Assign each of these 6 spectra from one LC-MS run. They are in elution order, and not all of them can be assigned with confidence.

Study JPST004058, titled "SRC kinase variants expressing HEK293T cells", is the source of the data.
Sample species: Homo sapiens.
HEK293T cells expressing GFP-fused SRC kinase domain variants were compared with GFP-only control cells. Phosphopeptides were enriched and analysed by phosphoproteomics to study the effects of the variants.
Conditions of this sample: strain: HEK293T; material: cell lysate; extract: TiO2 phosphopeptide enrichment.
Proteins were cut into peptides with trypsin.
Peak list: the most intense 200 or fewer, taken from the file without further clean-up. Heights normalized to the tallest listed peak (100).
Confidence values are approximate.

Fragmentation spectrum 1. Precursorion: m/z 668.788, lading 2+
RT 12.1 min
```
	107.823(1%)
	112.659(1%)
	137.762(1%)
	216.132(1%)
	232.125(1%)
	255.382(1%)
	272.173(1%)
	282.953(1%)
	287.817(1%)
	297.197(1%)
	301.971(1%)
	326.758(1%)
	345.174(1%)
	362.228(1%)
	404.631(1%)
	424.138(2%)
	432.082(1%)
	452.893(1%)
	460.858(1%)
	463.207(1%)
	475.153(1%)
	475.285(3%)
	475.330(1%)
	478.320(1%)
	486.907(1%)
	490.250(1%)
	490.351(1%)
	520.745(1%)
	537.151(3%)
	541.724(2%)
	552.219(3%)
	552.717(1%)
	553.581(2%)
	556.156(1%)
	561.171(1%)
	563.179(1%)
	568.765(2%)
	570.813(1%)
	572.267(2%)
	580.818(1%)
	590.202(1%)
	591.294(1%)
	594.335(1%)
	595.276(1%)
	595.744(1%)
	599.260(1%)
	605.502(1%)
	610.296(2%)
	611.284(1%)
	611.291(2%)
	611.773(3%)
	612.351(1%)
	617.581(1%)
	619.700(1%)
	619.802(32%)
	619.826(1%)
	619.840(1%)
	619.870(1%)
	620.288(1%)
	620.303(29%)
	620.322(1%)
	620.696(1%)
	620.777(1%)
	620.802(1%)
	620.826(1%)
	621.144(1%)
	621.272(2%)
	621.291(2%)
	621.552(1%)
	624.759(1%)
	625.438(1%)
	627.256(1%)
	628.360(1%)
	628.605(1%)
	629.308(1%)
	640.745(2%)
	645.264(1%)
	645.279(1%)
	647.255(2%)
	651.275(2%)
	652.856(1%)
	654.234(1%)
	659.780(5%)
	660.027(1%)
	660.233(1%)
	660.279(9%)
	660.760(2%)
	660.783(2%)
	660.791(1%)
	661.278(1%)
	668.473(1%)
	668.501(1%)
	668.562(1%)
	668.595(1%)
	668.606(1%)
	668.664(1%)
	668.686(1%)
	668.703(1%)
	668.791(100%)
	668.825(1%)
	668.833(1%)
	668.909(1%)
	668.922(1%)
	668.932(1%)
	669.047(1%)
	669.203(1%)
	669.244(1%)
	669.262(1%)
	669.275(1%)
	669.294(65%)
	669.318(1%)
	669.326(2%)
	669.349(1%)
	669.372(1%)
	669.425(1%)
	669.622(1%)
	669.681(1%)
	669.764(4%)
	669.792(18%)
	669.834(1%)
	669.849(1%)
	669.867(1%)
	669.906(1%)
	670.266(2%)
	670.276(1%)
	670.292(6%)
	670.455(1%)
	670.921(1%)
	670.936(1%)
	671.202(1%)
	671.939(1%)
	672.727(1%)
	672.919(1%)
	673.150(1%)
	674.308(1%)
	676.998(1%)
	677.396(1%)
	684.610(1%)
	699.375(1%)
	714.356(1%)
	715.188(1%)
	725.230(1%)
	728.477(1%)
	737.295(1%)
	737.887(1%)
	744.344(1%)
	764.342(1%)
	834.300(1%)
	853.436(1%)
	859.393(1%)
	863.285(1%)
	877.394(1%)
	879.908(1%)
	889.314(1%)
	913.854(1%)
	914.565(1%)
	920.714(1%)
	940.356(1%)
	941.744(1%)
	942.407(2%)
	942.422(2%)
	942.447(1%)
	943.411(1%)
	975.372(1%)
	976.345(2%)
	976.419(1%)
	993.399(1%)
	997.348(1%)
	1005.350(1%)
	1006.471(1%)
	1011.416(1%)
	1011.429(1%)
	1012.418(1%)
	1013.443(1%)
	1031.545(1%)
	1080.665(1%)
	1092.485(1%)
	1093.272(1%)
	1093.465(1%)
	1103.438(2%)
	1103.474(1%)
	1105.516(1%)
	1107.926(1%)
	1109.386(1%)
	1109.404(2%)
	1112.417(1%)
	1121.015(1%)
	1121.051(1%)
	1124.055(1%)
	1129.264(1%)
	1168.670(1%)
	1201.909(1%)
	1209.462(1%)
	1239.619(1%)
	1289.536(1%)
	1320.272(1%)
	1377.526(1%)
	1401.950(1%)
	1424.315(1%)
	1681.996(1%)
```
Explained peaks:
y_4+	475.29
y_5+ +H	612.35
y_6+ +S	699.38
y_7+ +Y[Phospho]	942.41
y_8+ +S[Phospho]	1109.40
b_5+	725.23
b_7+ +HI	975.37
b_8+ +Q	1103.44
b_8++	552.22
y_2-H2O+	216.13
y_3-NH3+	345.17
y_5-H2O+	594.34
y_8-H3PO4+	1011.43
b_3-H3PO4+	297.20
b_5-H3PO4+	627.26
b_7-H3PO4+	877.39
b_9-H3PO4+	1092.49
p-H3PO4++	619.80
p-H2O++	659.78
p-NH3++	660.28
p++	668.79
b_8++ iso1	552.72
p-NH3++ iso1	660.78
y_7+ iso1	943.41
Sequences that fit:
* KVS[Phospho]Y[Phospho]SHIQSK | high
Bond coverage: 7 of 9 | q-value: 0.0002 | Protein match: Microtubule-associated protein 4 (MAP4, P27816) | Observed mass: 1335.561 Da | Order taken from the database: K1-V2, S9-K10

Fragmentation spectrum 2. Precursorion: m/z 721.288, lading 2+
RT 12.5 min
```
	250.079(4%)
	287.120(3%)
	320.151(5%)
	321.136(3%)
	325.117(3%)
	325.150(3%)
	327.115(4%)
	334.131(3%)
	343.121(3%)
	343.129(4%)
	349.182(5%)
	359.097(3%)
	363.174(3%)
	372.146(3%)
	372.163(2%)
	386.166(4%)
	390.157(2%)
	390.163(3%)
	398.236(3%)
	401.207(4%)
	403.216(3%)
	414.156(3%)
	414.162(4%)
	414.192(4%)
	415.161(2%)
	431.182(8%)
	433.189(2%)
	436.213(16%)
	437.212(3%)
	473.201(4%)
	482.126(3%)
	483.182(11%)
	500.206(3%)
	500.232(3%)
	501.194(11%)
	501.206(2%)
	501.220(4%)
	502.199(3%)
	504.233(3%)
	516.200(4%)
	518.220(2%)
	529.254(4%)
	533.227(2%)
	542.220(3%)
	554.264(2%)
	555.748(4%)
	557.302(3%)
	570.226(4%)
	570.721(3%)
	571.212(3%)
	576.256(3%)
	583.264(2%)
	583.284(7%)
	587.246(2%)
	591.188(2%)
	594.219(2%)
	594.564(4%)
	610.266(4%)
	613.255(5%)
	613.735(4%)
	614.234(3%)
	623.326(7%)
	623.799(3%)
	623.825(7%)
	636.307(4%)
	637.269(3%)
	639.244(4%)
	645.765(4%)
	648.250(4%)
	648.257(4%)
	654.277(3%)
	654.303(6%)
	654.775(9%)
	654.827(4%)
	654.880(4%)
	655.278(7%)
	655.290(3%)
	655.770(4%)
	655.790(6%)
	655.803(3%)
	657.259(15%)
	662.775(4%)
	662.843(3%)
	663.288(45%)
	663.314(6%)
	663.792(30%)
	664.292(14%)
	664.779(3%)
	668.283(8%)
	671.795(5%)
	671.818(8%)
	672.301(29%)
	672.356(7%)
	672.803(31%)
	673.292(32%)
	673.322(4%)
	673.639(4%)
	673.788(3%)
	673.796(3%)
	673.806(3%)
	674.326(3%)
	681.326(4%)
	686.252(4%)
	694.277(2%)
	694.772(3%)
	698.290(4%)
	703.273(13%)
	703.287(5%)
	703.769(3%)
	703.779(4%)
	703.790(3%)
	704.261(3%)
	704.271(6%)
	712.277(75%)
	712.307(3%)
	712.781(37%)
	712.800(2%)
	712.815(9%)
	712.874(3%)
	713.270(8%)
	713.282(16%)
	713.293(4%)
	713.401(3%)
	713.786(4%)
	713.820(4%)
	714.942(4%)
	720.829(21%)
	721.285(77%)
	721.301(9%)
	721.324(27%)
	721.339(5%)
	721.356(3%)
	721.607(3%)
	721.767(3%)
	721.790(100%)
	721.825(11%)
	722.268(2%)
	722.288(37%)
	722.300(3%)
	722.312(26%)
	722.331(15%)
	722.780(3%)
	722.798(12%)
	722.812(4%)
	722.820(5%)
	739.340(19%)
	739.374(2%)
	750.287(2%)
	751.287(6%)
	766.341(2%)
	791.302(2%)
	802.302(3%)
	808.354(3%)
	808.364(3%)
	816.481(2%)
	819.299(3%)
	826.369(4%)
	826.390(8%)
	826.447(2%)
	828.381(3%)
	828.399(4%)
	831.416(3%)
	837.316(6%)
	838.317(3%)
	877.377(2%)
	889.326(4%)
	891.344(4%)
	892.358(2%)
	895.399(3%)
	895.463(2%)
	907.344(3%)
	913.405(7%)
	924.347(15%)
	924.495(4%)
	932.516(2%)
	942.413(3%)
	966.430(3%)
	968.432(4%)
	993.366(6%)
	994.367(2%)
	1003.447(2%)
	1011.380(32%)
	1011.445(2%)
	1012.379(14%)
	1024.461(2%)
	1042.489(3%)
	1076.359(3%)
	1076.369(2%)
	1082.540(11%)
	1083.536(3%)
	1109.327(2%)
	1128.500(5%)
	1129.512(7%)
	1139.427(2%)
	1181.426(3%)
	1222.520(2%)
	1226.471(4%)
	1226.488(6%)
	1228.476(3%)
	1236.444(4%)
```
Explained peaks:
y_3+ +SSR	349.18
y_4+ +S	436.21
y_5+ +F	583.28
y_6+ +S[Phospho]	750.29
y_7+ +S	837.32
y_8+ +S	924.35
y_9+ +S	1011.38
y_11+ +GA	1139.43
y_11++	570.23
y_12+ +S	1226.47
y_12++	613.74
y_13++ +S	657.26
b_5+	431.18
b_6+ +S	518.22
y_7-H3PO4+	739.34
y_7-H2O+	819.30
y_8-H3PO4+	826.37
y_9-H3PO4+	913.41
y_9-H2O+	993.37
y_12-H3PO4+	1128.50
y_13-H2O++	648.25
b_4-NH3+	343.12
b_5-NH3+	414.16
b_6-H2O+	500.21
b_6-NH3+	501.19
b_7-H2O+	587.25
b_11-NH3+	1076.36
p-H3PO4++	672.30
p-H2O++	712.28
p++	721.29
b_6-H2O+ iso1	501.21
b_6-NH3+ iso1	502.20
y_12++ iso1	614.23
p-H3PO4++ iso1	672.80
p-H2O++ iso1	712.78
y_7+ iso1	838.32
y_9-H2O+ iso1	994.37
y_9+ iso1	1012.38
Sequences that fit:
* QSSGASSSS[Phospho]FSSSR | low
* QSSGASSS[Phospho]SFSSSR | low
Same sequence; the site is what is uncertain.
Protein match: ATP-dependent RNA helicase DDX3X (DDX3X, O00571) | Observed mass: 1440.561 Da

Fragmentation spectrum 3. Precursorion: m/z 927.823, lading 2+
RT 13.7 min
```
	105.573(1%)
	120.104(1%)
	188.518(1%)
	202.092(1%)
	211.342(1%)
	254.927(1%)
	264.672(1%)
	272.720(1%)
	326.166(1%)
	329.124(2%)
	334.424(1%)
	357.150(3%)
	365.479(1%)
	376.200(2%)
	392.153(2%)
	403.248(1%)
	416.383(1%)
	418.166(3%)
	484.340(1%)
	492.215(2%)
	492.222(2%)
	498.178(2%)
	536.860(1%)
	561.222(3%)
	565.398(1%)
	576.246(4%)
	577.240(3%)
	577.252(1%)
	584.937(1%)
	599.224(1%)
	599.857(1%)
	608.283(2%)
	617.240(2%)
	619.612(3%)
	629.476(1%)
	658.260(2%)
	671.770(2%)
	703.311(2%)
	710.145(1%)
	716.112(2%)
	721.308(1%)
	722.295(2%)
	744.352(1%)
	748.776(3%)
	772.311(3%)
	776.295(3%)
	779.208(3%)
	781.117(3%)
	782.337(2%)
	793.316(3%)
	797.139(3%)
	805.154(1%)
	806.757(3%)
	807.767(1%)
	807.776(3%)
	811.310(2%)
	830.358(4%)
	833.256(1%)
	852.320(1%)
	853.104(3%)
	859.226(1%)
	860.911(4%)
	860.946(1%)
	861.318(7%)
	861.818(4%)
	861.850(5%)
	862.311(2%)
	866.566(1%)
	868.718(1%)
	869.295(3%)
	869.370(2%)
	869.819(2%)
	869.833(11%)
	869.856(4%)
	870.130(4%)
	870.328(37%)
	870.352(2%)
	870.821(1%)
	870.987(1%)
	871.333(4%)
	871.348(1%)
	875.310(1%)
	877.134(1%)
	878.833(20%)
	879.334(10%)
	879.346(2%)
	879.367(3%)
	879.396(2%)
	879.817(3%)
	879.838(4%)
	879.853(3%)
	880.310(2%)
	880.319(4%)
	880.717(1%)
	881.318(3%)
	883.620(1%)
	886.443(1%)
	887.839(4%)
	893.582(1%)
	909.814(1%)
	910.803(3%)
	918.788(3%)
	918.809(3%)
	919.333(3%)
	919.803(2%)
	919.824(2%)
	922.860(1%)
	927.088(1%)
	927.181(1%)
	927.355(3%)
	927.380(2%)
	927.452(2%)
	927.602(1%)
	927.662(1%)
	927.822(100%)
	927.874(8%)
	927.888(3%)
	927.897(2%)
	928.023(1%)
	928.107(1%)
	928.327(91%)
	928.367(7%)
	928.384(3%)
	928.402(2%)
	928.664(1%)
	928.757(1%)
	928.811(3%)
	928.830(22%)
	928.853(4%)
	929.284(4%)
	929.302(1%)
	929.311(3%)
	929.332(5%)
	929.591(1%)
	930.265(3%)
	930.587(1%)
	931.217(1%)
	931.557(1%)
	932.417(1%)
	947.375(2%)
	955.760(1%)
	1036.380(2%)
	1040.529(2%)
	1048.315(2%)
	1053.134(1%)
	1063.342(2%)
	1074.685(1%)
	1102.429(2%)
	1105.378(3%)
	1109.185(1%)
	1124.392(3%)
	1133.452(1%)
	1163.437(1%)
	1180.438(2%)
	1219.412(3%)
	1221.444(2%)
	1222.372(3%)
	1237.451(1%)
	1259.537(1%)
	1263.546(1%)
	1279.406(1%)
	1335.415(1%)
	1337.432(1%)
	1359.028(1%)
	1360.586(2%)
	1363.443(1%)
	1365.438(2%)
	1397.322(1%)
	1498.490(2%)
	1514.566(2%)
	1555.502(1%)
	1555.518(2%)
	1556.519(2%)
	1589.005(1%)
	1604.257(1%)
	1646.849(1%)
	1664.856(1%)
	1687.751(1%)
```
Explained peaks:
y_4+	376.20
y_8+	880.32
y_13+	1335.42
y_14+ +Y	1498.49
y_15+ +G	1555.50
y_16++ +G	806.76
b_4+	357.15
b_6+ +YG	577.24
y_6-H3PO4+	608.28
y_8-H3PO4+	782.34
y_9-H3PO4+	869.37
y_10-H3PO4+	1036.38
y_12-H3PO4+	1180.44
y_13-H3PO4+	1237.45
y_16-H3PO4+	1514.57
b_7-NH3+	617.24
p-H3PO4++	878.83
p-H2O++	918.81
p++	927.82
p-H3PO4++ iso1	879.33
y_8+ iso1	881.32
y_15+ iso1	1556.52
Sequences that fit:
* NQGGYGGSS[Phospho]SSSS[Phospho]YGSGR | very low
* NQGGYGGS[Phospho]SSSSS[Phospho]YGSGR | very low
* NQGGYGGSS[Phospho]SSSSYGS[Phospho]GR | very low
* NQGGYGGS[Phospho]SSSSSYGS[Phospho]GR | very low
Same sequence; the site is what is uncertain.
Observed mass: 1853.631 Da

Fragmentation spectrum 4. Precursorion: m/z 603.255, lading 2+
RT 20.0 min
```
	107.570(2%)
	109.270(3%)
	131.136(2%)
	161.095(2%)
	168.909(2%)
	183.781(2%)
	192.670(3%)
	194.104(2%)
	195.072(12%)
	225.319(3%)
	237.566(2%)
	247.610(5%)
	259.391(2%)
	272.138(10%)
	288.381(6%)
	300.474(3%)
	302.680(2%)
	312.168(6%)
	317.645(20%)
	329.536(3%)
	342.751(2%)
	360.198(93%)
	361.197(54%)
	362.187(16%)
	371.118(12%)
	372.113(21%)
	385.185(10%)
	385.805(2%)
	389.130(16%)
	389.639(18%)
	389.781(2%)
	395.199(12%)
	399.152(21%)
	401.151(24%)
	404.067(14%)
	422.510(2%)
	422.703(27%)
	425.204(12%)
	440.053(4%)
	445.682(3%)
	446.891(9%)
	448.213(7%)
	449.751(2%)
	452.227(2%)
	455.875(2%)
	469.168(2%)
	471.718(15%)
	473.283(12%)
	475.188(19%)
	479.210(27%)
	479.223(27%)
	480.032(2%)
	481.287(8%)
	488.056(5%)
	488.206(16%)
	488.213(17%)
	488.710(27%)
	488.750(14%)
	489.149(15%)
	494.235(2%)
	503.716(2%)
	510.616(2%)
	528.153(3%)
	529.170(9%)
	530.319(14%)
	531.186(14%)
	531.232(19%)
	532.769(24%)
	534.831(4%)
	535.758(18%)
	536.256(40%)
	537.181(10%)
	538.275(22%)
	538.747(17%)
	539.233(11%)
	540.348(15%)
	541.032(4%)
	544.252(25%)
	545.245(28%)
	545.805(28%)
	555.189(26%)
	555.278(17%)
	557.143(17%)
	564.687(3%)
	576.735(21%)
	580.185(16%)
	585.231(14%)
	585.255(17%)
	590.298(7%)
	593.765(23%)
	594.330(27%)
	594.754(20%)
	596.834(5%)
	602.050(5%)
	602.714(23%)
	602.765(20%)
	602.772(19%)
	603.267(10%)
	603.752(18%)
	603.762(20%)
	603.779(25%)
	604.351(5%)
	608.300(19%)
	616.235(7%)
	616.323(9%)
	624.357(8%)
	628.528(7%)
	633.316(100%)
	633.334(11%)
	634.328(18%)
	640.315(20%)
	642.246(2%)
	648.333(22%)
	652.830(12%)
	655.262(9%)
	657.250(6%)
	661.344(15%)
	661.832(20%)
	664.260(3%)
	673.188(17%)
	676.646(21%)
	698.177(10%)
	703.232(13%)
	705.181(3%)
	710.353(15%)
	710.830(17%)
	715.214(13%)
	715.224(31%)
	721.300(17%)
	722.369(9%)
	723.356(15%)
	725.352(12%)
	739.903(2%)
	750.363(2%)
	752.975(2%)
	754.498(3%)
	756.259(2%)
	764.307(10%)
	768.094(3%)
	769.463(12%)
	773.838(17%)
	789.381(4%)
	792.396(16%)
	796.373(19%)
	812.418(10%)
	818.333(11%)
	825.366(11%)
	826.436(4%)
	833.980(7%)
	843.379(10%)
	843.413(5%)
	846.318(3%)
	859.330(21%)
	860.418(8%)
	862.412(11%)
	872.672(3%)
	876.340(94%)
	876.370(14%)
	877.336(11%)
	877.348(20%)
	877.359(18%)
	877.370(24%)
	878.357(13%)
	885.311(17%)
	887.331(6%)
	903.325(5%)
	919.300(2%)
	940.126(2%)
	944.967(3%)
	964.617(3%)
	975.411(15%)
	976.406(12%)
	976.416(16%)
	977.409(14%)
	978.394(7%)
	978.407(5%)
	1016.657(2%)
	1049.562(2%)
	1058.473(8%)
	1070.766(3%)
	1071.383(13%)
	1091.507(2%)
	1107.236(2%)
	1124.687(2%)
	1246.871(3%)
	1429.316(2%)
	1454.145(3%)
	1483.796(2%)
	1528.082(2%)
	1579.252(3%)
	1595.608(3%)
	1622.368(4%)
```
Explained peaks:
y_3+ +GQR	360.20
y_4+ +I	473.28
y_5+ +C[Carbamidomethyl]	633.32
y_6+ +Y[Phospho]	876.34
y_7+ +V	975.41
y_7++	488.21
b_6+	846.32
b_7+ +G	903.33
b_4-H2O+	555.19
b_5-H2O+	715.21
b_7-H2O+	885.31
y_6+ iso1	877.34
y_6+ iso1	877.35
y_6+ iso2	878.36
y_7+ iso1	976.41
y_7+ iso1	976.42
y_7+ iso2	977.41
y_7+ iso3	978.41
Sequences that fit:
* ETVY[Phospho]C[Carbamidomethyl]IGQR | high
Bond coverage: 6 of 8 | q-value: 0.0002 | Protein match: SH2/SH3 adapter protein NCK1 (NCK1, P16333) | Observed mass: 1204.495 Da | Order taken from the database: E1-T2, Q8-R9

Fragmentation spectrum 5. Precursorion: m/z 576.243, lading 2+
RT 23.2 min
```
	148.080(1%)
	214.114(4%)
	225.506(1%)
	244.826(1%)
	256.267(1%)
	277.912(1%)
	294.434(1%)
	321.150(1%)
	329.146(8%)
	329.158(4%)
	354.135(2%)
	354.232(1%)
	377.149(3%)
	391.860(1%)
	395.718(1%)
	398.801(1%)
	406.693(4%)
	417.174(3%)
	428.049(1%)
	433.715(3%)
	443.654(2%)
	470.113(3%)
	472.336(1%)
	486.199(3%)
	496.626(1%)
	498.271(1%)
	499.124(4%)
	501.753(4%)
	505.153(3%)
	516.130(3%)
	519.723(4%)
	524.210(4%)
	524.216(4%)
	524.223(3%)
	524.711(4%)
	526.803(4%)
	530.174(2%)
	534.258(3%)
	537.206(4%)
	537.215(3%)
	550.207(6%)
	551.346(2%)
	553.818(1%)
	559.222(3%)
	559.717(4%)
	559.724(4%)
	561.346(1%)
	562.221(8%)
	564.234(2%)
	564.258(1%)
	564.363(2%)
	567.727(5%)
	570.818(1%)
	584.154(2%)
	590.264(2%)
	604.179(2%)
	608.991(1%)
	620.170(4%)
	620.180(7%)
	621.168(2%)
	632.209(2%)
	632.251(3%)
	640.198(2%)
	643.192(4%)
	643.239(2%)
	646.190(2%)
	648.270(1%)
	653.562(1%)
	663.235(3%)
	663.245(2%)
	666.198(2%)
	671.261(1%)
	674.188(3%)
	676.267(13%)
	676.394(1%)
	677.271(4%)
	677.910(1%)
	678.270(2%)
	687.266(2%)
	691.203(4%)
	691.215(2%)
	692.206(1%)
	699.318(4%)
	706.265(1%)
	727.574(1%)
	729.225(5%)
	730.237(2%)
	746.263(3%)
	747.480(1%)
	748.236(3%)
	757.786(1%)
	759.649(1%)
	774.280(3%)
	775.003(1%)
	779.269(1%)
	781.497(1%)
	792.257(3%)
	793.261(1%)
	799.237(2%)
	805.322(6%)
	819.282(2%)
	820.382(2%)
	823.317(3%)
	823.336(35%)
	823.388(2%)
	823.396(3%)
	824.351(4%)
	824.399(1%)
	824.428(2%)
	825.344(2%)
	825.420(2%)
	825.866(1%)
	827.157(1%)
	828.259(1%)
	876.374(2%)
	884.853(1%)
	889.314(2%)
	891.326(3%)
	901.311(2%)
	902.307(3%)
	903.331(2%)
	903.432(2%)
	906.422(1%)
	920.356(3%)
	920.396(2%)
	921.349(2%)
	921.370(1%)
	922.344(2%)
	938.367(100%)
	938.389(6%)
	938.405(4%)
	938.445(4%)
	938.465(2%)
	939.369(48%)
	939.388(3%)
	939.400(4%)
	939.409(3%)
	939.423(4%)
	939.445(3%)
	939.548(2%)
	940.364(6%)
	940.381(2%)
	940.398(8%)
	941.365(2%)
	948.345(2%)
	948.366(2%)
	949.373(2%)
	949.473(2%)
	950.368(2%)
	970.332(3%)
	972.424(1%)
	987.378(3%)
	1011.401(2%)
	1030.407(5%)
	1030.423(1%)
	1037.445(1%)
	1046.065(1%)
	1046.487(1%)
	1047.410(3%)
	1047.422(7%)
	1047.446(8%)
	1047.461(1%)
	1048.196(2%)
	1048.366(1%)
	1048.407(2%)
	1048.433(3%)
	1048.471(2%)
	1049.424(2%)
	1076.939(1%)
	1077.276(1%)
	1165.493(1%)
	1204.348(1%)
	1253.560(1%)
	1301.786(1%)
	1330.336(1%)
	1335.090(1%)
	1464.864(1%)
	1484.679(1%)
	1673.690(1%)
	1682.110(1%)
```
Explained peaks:
y_4+	562.22
y_5+ +N	676.27
y_6+ +F	823.34
y_7+ +D	938.37
y_8+ +V	1037.45
b_3+ +NVD	329.15
b_5+ +FN	590.26
y_6-H2O+	805.32
y_7-H2O+	920.36
b_8-H2O+	987.38
p-NH3++	567.73
y_5+ iso1	677.27
y_5+ iso2	678.27
Sequences that fit:
* NVDFNY[Phospho]ATK | high
Bond coverage: 5 of 8 | Protein match: Ataxin-2-like protein (ATXN2L, Q8WWM7) | Observed mass: 1150.471 Da | Order taken from the database: Y6-K9

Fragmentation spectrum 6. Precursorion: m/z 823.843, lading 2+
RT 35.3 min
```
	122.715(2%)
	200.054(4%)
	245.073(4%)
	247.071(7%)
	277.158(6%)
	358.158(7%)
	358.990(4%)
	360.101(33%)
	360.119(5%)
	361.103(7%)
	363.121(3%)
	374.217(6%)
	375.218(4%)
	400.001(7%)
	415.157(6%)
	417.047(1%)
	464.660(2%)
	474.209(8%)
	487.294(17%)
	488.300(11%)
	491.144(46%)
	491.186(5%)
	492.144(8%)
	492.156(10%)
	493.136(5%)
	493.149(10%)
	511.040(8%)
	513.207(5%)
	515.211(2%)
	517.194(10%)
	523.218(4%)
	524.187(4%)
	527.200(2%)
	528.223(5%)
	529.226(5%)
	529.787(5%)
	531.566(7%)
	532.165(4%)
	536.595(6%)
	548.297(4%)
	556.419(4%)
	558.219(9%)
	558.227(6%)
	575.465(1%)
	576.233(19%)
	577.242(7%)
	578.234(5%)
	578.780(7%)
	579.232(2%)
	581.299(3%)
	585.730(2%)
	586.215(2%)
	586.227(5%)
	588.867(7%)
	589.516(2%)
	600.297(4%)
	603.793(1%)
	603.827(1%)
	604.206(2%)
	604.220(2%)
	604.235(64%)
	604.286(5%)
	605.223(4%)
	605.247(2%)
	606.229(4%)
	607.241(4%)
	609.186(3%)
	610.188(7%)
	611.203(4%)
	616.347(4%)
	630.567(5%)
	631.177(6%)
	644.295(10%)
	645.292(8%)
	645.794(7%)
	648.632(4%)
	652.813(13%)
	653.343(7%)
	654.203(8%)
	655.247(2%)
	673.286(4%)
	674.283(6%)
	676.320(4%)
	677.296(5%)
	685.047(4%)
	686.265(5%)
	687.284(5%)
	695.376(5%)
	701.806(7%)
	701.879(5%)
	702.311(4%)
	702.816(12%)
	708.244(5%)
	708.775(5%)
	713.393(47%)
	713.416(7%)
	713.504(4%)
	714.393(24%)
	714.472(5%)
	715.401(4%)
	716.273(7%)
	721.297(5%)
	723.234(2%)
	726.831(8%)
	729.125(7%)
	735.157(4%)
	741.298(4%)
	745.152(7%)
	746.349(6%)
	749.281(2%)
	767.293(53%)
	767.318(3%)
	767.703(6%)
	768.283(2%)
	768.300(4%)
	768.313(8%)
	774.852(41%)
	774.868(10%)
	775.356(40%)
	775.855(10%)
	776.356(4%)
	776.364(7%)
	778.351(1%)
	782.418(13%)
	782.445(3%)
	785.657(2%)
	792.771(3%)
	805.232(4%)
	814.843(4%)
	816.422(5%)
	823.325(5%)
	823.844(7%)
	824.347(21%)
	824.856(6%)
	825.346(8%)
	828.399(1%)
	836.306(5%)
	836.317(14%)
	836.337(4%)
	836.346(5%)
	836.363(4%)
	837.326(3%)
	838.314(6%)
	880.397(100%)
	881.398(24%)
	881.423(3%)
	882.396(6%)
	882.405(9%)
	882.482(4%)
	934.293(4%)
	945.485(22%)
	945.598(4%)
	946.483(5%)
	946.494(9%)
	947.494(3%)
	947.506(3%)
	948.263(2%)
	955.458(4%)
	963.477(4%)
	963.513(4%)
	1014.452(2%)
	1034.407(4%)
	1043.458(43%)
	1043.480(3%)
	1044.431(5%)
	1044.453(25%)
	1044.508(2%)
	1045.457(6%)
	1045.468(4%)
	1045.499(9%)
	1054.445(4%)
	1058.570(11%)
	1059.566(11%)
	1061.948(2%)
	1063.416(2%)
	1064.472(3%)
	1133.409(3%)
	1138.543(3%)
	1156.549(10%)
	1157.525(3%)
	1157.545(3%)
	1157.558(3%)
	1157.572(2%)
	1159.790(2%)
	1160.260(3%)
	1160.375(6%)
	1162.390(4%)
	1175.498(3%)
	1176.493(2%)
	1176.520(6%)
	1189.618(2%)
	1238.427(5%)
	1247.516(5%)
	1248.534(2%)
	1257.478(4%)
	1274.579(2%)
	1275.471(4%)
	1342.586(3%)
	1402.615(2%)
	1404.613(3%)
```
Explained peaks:
y_3+ +AQR	374.22
y_4+ +L	487.29
y_5+ +E	616.35
y_6+ +P	713.39
y_7+ +S[Phospho]	880.40
y_8+ +Y	1043.46
y_9+ +L	1156.55
y_9++	578.78
y_10++ +M	644.30
y_11+ +D	1402.62
y_11++	701.81
b_2+ +DE	245.07
b_3+ +D	360.10
b_4+ +M	491.14
b_5+ +L	604.24
b_6+ +Y	767.29
b_7+ +S[Phospho]	934.29
b_9+ +PE	1160.38
y_6-H2O+	695.38
y_7-H3PO4+	782.42
y_8-H3PO4+	945.49
y_9-H3PO4+	1058.57
y_9-H2O+	1138.54
y_9-H3PO4++	529.79
y_10-H3PO4+	1189.62
y_11-H3PO4++	652.81
b_5-H2O+	586.23
b_6-H2O+	749.28
b_7-H3PO4+	836.32
b_10-H3PO4+	1175.50
a_5+	576.23
p-H3PO4++	774.85
p-H2O++	814.84
p++	823.84
b_3+ iso1	361.10
y_4+ iso1	488.30
b_4+ iso1	492.14
y_11++ iso1	702.31
y_6+ iso1	714.39
y_6+ iso2	715.40
p-H3PO4++ iso1	775.36
p-H3PO4++ iso2	775.86
p-H3PO4++ iso3	776.36
y_7+ iso1	881.40
y_7+ iso2	882.40
y_7+ iso2	882.41
y_8-H3PO4+ iso1	946.48
y_8-H3PO4+ iso1	946.49
y_8-H3PO4+ iso2	947.49
y_8-H3PO4+ iso2	947.51
y_8+ iso1	1044.45
y_8+ iso2	1045.46
y_9-H3PO4+ iso1	1059.57
y_9+ iso1	1157.55
y_9+ iso1	1157.56
b_10-H3PO4+ iso1	1176.49
Sequences that fit:
* DEDMLYS[Phospho]PELAQR | high
Bond coverage: 9 of 12 | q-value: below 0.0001 | Protein match: WW domain-binding protein 11 (WBP11, Q9Y2W2) | Observed mass: 1645.671 Da | Order taken from the database: D1-E2, A11-R13